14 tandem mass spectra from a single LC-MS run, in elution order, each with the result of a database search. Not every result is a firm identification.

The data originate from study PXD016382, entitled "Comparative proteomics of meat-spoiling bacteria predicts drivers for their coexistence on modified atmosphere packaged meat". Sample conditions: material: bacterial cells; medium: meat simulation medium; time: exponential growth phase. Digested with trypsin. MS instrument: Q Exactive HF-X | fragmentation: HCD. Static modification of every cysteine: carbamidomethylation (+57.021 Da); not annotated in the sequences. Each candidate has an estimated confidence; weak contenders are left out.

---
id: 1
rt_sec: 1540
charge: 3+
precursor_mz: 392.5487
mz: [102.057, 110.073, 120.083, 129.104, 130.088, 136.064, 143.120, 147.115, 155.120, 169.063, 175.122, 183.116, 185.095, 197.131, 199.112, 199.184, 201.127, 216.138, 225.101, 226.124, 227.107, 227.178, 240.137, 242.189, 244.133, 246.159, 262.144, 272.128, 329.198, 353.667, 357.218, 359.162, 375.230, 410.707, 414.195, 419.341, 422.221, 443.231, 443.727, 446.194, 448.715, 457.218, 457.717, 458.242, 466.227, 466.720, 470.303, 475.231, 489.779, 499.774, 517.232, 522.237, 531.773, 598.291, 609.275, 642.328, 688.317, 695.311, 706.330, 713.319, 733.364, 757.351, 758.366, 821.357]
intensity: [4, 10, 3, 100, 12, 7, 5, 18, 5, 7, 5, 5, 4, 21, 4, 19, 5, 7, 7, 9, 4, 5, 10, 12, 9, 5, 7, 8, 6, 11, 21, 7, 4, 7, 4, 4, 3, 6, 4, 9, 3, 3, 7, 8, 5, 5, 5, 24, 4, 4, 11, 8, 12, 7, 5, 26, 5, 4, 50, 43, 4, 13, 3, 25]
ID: ILKDPSEM[+15.9949]AR - very strong
Mods: oxidation on M8
Formula: C49H86N14O17S
Share of listed intensity explained: 38%
Observed mass: 1174.624 Da
Assigned peaks:
  175.122 y1 +R
  246.159 y2 +A
  522.237 y4 +EM[+15.9949]
  609.275 y5 +S
  706.330 y6 +P
  353.667 y6 2+
  821.357 y7 +D
  475.231 y8 2+ +K
  531.773 y9 2+ +L
  227.178 b2 +IL
  470.303 b4 +KD
  329.198 y3-CH4SO
  458.242 y4-CH4SO
  642.328 y6-CH4SO
  688.317 y6-H2O
  443.231 y8-CH4SO 2+
  466.227 y8-H2O 2+
  466.720 y8-NH3 2+
  499.774 y9-CH4SO 2+
  199.184 a2
  357.218 LKD internal
  102.057 immonium E

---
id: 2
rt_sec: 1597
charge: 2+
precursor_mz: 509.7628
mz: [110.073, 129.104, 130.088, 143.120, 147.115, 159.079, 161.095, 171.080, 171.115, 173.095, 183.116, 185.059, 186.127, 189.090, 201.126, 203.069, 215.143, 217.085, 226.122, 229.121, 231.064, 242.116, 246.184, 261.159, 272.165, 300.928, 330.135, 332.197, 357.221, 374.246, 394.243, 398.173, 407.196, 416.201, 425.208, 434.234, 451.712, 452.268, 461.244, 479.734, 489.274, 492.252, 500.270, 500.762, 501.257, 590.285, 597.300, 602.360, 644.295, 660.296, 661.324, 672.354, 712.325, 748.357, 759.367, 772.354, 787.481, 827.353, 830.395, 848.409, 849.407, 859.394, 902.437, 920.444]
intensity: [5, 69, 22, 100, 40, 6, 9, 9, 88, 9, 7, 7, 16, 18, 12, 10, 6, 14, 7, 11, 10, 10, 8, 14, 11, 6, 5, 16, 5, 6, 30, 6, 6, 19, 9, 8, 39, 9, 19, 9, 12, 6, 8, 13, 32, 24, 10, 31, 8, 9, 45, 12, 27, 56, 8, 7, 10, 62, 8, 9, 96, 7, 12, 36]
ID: AVADSKEEVA - weak
Observed mass: 1017.511 Da
Assigned peaks:
  848.409 y8
  171.115 b2 +AV
  830.395 b8
  759.367 y7-H2O
  143.120 a2

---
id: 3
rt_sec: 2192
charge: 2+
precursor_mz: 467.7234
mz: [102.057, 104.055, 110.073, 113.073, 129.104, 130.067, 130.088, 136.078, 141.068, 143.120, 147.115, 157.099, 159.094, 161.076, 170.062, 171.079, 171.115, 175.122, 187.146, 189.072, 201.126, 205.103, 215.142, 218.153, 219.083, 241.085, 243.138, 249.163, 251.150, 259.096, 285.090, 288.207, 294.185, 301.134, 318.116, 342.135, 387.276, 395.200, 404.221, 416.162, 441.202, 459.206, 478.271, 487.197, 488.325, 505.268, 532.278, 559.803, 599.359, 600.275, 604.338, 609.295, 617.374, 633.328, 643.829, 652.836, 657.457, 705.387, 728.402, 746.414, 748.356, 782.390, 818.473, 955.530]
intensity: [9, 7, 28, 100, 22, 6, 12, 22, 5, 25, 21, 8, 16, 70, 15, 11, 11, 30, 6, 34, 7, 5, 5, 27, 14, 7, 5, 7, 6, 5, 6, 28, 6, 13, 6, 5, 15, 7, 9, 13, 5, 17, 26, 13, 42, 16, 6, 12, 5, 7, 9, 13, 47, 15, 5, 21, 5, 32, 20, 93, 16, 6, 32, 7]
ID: WDTLEDR - strong
Mods: none
Formula: C40H59N11O15
Share of listed intensity explained: 9%
Observed mass: 933.432 Da
Assigned peaks:
  175.122 y1 +R
  532.278 y4 +LED
  633.328 y5 +T
  748.356 y6 +D
  459.206 precursor-NH3 2+
  159.094 immonium W

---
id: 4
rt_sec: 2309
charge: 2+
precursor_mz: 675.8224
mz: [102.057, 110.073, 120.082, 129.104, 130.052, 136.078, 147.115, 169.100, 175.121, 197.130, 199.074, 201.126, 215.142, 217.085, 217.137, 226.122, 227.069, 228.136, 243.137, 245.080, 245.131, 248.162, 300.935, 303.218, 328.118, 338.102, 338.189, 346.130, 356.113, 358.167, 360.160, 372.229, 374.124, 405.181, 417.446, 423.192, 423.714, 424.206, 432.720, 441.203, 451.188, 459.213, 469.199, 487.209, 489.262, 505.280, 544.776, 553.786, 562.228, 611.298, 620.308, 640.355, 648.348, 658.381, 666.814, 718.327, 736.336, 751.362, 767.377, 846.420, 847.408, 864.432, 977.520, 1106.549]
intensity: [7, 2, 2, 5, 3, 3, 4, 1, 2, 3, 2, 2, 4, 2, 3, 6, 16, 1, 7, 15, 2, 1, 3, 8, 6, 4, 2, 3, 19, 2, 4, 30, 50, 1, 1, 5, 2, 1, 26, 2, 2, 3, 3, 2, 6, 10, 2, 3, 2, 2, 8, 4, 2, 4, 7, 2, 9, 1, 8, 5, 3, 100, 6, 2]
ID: EDELPFDSDRK - very strong
Mods: none
Formula: C57H87N15O23
Share of listed intensity explained: 76%
Observed mass: 1349.630 Da
Assigned peaks:
  147.115 y1 +K
  303.218 y2 +R
  505.280 y4 +SD
  620.308 y5 +D
  767.377 y6 +F
  864.432 y7 +P
  432.720 y7 2+
  977.520 y8 +L
  489.262 y8 2+
  553.786 y9 2+ +E
  611.298 y10 2+ +D
  245.080 b2 +ED
  374.124 b3 +E
  487.209 b4 +L
  129.104 y1-H2O
  846.420 y7-H2O
  847.408 y7-NH3
  423.714 y7-H2O 2+
  424.206 y7-NH3 2+
  544.776 y9-H2O 2+
  227.069 b2-H2O
  356.113 b3-H2O
  469.199 b4-H2O
  102.057 a1
  217.085 a2
  346.130 a3
  459.213 a4
  666.814 precursor-H2O 2+
  215.142 EL-CO internal
  217.137 PF-CO internal
  243.137 EL internal
  245.131 PF internal
  358.167 DEL internal
  360.160 PFD internal
  718.327 PFDSDR internal
  120.082 immonium F

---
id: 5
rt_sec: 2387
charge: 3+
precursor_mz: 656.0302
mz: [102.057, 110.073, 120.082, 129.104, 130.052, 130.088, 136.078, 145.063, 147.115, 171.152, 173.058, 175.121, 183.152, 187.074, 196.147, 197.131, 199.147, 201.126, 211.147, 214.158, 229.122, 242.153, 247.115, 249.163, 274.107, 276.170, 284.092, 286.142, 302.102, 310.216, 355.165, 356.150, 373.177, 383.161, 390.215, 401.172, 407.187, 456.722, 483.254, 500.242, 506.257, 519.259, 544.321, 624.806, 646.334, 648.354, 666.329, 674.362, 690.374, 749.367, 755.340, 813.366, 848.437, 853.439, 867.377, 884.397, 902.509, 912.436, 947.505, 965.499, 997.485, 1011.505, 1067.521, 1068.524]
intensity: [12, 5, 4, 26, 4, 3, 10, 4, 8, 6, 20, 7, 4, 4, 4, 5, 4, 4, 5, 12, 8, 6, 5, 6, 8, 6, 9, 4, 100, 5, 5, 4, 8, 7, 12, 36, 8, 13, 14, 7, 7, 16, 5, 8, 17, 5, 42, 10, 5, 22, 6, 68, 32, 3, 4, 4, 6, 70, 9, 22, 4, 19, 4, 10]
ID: TEKPIVYAVPGHPMVAEK - weak
Observed mass: 1965.069 Da
Assigned peaks:
  147.115 y1 +K
  674.362 y6
  965.499 y9 +PGH
  483.254 y9 2+
  902.509 b8
  129.104 y1-H2O
  130.088 y1-NH3
  690.374 y13-H2O 2+
  276.170 b5-H2O 2+
  102.057 immonium E
  110.073 immonium H
  136.078 immonium Y
Looks chimeric with: DGEVVM[+15.9949]FENTR/2 at m/z 656.81, with b2 173.058, y1 175.121, b3 302.102, y3 390.215, b4 401.172, b5 500.242, y4 519.259, y5 666.329, y6 813.366, y7 912.436, y8 1011.505

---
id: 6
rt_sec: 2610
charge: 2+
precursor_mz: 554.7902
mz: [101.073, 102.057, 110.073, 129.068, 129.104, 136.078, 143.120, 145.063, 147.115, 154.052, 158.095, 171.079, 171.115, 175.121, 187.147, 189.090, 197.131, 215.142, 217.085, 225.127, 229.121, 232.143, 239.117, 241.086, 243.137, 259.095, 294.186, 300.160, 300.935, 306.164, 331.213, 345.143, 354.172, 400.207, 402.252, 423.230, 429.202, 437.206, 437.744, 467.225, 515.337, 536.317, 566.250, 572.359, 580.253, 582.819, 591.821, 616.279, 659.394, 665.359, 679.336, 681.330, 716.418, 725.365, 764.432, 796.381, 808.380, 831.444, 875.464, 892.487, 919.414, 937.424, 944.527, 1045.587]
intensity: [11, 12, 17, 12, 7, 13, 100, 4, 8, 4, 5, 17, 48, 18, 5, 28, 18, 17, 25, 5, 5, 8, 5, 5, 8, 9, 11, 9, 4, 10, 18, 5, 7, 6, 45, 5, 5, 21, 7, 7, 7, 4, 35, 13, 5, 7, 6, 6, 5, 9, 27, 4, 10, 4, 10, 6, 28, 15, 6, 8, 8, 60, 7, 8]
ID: SEQVEIEFK - strong
Mods: none
Formula: C49H77N11O18
Share of listed intensity explained: 18%
Observed mass: 1107.566 Da
Assigned peaks:
  147.115 y1 +K
  294.186 y2 +F
  423.230 y3 +E
  536.317 y4 +I
  665.359 y5 +E
  764.432 y6 +V
  892.487 y7 +Q
  217.085 b2 +SE
  345.143 b3 +Q
  129.104 y1-H2O
  875.464 y7-NH3
  437.744 y7-H2O 2+
  189.090 a2
  101.073 immonium Q
  102.057 immonium E
Looks chimeric with: AVEEIEMMR/2 at m/z 554.27, with b2 171.115, y1 175.121, b3 300.160, y2 306.164, b4 429.202, y3 437.206, y4 566.250, y5 679.336, y6 808.380, y7 937.424

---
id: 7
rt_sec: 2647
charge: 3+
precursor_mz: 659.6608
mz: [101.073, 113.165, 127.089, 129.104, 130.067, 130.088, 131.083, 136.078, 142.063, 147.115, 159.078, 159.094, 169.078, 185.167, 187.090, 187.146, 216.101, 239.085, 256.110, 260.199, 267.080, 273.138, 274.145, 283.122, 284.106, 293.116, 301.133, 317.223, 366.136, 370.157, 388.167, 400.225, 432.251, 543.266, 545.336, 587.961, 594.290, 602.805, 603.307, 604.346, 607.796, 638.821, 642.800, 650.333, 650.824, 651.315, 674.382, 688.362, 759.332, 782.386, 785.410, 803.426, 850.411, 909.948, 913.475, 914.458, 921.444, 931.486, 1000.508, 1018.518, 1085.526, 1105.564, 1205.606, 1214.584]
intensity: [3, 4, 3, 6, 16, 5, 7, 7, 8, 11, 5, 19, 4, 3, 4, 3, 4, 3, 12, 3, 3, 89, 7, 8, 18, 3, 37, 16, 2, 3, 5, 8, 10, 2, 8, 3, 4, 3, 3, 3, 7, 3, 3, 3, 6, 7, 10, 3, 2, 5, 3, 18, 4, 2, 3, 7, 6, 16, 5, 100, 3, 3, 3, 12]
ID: SAGPTGMVAGQVADMEAEKK - strong
Mods: none
Formula: C81H137N23O30S2
Share of listed intensity explained: 13%
Observed mass: 1975.961 Da
Assigned peaks:
  147.115 y1 +K
  604.346 y5
  850.411 y7 +DM
  921.444 y8 +A
  1205.606 y11 +GQV
  603.307 y11 2+
  638.821 y12 2+ +A
  688.362 y13 2+ +V
  782.386 y15 2+ +GM
  587.961 y17 3+ +PT
  909.948 y18 2+ +G
  159.078 b2 +SA
  216.101 b3 +G
  129.104 y1-H2O
  130.088 y1-NH3
  594.290 y11-H2O 2+
  131.083 a2
  101.073 immonium Q
Looks chimeric with: NWSQEEIDGIK/2 at m/z 659.83, with y2 260.199, b2 301.133, y3 317.223, b3 388.167, y4 432.251, y5 545.336, y6 674.382, y7 803.426, y8 931.486, y9 1018.518

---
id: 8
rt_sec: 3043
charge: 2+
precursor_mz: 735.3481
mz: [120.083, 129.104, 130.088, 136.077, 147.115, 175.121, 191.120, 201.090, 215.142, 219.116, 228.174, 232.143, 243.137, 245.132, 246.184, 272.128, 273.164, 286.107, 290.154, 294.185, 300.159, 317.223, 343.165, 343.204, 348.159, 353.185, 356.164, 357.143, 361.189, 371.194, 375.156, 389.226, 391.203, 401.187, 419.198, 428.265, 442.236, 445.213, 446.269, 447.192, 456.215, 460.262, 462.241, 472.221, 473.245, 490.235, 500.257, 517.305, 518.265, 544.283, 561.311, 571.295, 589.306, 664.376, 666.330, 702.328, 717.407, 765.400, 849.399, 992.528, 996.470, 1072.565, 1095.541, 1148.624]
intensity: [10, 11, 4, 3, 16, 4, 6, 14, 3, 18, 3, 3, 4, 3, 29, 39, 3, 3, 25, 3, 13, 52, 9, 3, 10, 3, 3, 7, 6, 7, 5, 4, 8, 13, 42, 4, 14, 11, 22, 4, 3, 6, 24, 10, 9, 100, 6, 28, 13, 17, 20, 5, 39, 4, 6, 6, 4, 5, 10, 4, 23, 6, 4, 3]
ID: ASDTVFFSNYYR - strong
Mods: none
Formula: C68H92N16O21
Share of listed intensity explained: 9%
Observed mass: 1468.682 Da
Assigned peaks:
  175.121 y1 +R
  702.328 y5
  849.399 y6 +F
  996.470 y7 +F
  1095.541 y8 +V
  375.156 b4
  357.143 b4-H2O
  456.215 b5-H2O
  120.083 immonium F
  136.077 immonium Y

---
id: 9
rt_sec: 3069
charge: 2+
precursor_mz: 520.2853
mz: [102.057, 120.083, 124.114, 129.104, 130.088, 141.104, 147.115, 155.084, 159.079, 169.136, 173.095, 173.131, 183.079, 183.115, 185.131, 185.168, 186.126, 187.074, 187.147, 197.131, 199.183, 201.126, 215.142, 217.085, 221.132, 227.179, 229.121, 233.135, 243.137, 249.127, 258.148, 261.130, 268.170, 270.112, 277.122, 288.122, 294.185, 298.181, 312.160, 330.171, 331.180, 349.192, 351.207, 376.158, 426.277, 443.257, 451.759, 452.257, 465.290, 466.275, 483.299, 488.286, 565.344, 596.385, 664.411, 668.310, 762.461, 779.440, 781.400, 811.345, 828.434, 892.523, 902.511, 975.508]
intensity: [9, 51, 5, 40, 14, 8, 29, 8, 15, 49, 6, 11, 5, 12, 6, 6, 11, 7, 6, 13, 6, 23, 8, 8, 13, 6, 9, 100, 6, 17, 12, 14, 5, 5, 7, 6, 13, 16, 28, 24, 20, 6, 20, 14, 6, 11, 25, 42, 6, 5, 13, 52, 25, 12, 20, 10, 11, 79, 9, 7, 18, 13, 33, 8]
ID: M[+15.9949]IDVLTGFK - very strong
Mods: oxidation on M1
Formula: C47H78N10O14S
Share of listed intensity explained: 51%
Observed mass: 1038.556 Da
Assigned peaks:
  147.115 y1 +K
  294.185 y2 +F
  351.207 y3 +G
  452.257 y4 +T
  565.344 y5 +L
  664.411 y6 +V
  779.440 y7 +D
  892.523 y8 +I
  261.130 b2 +M[+15.9949]I
  376.158 b3 +D
  129.104 y1-H2O
  130.088 y1-NH3
  197.131 b2-CH4SO
  312.160 b3-CH4SO
  233.135 a2
  488.286 precursor-CH4SO 2+
  120.083 immonium F

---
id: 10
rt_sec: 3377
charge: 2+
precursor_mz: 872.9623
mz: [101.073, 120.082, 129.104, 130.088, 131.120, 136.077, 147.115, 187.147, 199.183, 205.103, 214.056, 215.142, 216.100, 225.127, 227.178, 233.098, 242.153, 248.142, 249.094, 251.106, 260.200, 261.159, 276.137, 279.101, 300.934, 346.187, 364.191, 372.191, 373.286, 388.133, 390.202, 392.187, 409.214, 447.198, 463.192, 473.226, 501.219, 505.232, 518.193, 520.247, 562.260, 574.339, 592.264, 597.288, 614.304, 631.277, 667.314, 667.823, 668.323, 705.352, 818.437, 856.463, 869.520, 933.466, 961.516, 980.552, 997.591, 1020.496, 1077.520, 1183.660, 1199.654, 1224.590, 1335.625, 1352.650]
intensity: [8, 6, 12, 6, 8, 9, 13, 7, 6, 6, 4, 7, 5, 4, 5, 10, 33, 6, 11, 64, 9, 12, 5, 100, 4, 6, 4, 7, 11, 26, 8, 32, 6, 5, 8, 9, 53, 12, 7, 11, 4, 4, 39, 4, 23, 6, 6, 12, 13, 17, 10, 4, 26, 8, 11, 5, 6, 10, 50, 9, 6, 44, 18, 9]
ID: TM[+15.9949]VDVWQPVVEAVQK - strong
Mods: oxidation on M2
Formula: C78H125N19O24S
Share of listed intensity explained: 11%
Observed mass: 1743.910 Da
Assigned peaks:
  147.115 y1 +K
  869.520 y8
  1183.660 y10 +WQ
  249.094 b2 +TM[+15.9949]
  463.192 b4 +VD
  562.260 b5 +V
  129.104 y1-H2O
  130.088 y1-NH3
  980.552 y9-NH3
  101.073 immonium Q
Looks chimeric with: DYIQFGSDLLSDENK/2 at m/z 872.42, with y2 261.159, b2 279.101, y3 390.202, b3 392.187, y4 505.232, b4 520.247, y5 592.264, b5 667.314, y6 705.352, y7 818.437, y8 933.466, y9 1020.496, y10 1077.520, y11 1224.590, y12 1352.650

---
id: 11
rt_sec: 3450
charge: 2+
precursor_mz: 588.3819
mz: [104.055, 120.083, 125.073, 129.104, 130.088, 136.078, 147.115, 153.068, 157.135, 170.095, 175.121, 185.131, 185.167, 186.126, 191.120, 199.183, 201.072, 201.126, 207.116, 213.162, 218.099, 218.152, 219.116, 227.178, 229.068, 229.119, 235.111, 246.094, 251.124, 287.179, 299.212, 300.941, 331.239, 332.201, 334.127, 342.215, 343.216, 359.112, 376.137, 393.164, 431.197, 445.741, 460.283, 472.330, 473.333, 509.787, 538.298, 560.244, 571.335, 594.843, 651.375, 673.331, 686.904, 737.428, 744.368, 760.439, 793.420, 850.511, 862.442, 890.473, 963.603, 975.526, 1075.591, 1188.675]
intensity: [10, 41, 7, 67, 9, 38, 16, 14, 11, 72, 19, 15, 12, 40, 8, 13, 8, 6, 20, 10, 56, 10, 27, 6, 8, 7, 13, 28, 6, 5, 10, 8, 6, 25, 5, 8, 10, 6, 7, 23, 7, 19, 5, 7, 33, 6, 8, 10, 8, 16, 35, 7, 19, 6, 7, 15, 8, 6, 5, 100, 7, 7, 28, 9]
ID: VLLLVNTYLK - strong
Mods: none
Formula: C57H98N12O14
Share of listed intensity explained: 16%
Observed mass: 1174.749 Da
Assigned peaks:
  147.115 y1 +K
  737.428 y6
  850.511 y7 +L
  963.603 y8 +L
  213.162 b2 +VL
  129.104 y1-H2O
  130.088 y1-NH3
  185.167 a2
  136.078 immonium Y

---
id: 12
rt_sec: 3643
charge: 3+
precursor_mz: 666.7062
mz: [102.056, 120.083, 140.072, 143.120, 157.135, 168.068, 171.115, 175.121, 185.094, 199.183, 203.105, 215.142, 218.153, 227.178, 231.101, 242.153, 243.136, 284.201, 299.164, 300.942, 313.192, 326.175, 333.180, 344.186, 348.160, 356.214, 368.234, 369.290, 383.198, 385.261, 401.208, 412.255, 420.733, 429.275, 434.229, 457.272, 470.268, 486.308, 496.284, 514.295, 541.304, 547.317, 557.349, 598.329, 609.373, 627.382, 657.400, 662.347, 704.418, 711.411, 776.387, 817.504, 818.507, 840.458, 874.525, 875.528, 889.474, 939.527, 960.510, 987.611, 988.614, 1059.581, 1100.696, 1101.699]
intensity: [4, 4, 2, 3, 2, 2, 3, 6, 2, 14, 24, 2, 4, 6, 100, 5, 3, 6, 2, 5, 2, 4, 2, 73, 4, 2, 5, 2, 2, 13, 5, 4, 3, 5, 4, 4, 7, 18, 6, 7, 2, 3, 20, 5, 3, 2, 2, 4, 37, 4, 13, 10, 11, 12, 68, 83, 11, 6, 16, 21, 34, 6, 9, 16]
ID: IQAVEGIEVVAINDLTDAK - strong
Mods: none
Formula: C87H148N22O31
Share of listed intensity explained: 14%
Observed mass: 1997.097 Da
Assigned peaks:
  218.153 y2 +AK
  333.180 y3 +D
  434.229 y4 +T
  547.317 y5 +L
  662.347 y6 +D
  776.387 y7 +N
  889.474 y8 +I
  960.510 y9 +A
  1059.581 y10 +V
  242.153 b2 +IQ
  313.192 b3 +A
  412.255 b4 +V
  541.304 b5 +E
  598.329 b6 +G
  711.411 b7 +I
  840.458 b8 +E
  939.527 b9 +V
  102.056 immonium E

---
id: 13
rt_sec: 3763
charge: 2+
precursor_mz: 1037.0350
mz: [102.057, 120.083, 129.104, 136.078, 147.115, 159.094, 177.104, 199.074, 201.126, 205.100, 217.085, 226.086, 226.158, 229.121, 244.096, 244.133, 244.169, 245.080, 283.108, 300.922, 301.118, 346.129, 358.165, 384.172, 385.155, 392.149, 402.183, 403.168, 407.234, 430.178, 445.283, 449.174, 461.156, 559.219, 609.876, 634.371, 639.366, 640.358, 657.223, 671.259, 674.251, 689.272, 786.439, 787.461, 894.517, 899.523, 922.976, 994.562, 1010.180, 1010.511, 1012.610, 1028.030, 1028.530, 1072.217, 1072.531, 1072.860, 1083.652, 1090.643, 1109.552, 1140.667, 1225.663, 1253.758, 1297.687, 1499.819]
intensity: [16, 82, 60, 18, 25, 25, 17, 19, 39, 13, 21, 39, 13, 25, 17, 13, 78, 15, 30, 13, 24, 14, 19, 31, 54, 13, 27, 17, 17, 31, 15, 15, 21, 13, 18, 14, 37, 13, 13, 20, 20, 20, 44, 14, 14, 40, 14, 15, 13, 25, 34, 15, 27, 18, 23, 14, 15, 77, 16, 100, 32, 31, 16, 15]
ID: EVSEEDMLGALLFGHNAIK - weak; or EVSEEDMLGALIFGHNAIK - weak
The I/L forms fit the peaks equally well.
Observed mass: 2072.055 Da
Assigned peaks for the leading candidate:
  147.115 y1 +K
  445.283 y4 +NAI
  639.366 y6 +GH
  786.439 y7 +F
  899.523 y8 +L
  1012.610 y9 +L
  1083.652 y10 +A
  1140.667 y11 +G
  1253.758 y12 +L
  1499.819 y14 +DM
  922.976 y17 2+ +SEE
  229.121 b2 +EV
  689.272 b6
  129.104 y1-H2O
  671.259 b6-H2O
  102.057 a1
  201.126 a2
  1028.030 precursor-H2O 2+
  1028.530 precursor-NH3 2+
  346.129 SEE internal
  461.156 SEED internal
  120.083 immonium F

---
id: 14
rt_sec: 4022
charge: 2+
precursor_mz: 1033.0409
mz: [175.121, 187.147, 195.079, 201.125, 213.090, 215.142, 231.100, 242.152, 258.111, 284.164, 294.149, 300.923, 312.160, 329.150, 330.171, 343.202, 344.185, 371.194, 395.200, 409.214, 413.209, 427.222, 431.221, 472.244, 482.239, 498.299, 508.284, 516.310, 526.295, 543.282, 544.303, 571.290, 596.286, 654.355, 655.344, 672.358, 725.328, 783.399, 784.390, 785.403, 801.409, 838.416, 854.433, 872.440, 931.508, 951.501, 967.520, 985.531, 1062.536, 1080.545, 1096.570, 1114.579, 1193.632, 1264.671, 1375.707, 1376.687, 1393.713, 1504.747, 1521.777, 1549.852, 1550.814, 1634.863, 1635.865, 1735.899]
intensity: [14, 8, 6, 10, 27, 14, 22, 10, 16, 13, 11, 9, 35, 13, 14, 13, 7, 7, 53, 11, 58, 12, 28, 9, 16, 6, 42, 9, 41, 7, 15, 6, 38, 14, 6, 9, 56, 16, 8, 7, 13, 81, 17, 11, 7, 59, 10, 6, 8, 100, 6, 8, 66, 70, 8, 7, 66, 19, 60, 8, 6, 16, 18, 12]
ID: ETVTLQEAIEILENSGYR - very strong
Mods: none
Formula: C89H145N23O33
Share of listed intensity explained: 85%
Observed mass: 2064.067 Da
Assigned peaks:
  175.121 y1 +R
  482.239 y4 +SGY
  596.286 y5 +N
  725.328 y6 +E
  838.416 y7 +L
  951.501 y8 +I
  1080.545 y9 +E
  1193.632 y10 +I
  1264.671 y11 +A
  1393.713 y12 +E
  1521.777 y13 +Q
  1634.863 y14 +L
  1735.899 y15 +T
  231.100 b2 +ET
  330.171 b3 +V
  431.221 b4 +T
  544.303 b5 +L
  672.358 b6 +Q
  801.409 b7 +E
  872.440 b8 +A
  985.531 b9 +I
  1114.579 b10 +E
  1062.536 y9-H2O
  1375.707 y12-H2O
  1376.687 y12-NH3
  1504.747 y13-NH3
  213.090 b2-H2O
  312.160 b3-H2O
  413.209 b4-H2O
  526.295 b5-H2O
  654.355 b6-H2O
  655.344 b6-NH3
  783.399 b7-H2O
  784.390 b7-NH3
  854.433 b8-H2O
  967.520 b9-H2O
  1096.570 b10-H2O
  516.310 a5
  187.147 TL-CO internal
  201.125 TV internal
  215.142 TL internal
  242.152 LQ internal
  258.111 QE internal
  329.150 QEA internal
  343.202 TLQ internal
  371.194 LQE internal
  472.244 TLQE internal
  1635.865 y14 M+1